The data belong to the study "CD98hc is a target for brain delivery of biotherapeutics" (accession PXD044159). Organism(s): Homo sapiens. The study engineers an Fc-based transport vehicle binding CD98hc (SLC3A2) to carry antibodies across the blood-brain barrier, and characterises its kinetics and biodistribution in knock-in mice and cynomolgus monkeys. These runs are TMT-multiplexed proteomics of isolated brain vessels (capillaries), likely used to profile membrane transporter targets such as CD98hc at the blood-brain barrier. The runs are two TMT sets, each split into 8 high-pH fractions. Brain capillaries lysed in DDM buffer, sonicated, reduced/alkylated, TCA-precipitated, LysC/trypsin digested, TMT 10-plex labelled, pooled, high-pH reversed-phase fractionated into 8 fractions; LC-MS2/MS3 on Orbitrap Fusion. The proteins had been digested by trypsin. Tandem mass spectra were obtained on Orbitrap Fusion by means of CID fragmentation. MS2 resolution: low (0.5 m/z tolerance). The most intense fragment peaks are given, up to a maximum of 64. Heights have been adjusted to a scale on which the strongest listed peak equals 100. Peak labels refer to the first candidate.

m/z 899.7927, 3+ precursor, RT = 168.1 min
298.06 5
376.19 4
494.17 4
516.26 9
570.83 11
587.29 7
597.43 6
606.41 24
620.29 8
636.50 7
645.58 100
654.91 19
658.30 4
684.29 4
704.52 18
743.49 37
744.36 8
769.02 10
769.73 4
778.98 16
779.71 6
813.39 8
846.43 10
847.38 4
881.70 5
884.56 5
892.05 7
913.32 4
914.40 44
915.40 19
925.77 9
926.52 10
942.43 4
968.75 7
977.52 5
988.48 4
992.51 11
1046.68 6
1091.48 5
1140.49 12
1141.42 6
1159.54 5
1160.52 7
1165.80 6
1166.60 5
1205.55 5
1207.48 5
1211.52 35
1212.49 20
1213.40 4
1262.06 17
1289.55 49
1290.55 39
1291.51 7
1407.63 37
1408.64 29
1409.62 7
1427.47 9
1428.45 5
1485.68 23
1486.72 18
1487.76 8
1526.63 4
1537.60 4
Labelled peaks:
mz,ion
516.26,y4
587.29,y5
658.30,y6
846.43,y8
977.52,y9
1091.48,y10
1289.55,y12
645.58,y12++
1485.68,y14
743.49,y14++
778.98,y15++
892.05,y17++
942.43,y18++
684.29,b4
813.39,b5
914.40,b6
1140.49,b8
570.83,b8++
1211.52,b9
606.41,b9++
654.91,b10++
1407.63,b11
704.52,b11++
925.77,b15++
1262.06,b22++
847.38,y8 iso1
915.40,b6 iso1
1141.42,b8 iso1
1212.49,b9 iso1
1290.55,y12 iso1
1408.64,b11 iso1
Assignment: [+229.1629]-DPLEETPEAPVPTNMSTAADLLR picked at isotope +1
Certainty: 0.90
Modifications: a TMT 6/10/11-plex tag on the N-terminus
Chemical formula: C113[13C]4H191N28[15N]O41S
Calculated monoisotopic mass: 2695.3578 Da
Cleavages seen: 14 of 22
Protein match: Tensin-2 (TNS2, Q63HR2)
Residues: 1249-1271
Taxon: Homo sapiens
Order not shown by the fragments: D1-E4, P7-E8, P12-T13, S16-T17, D20-L22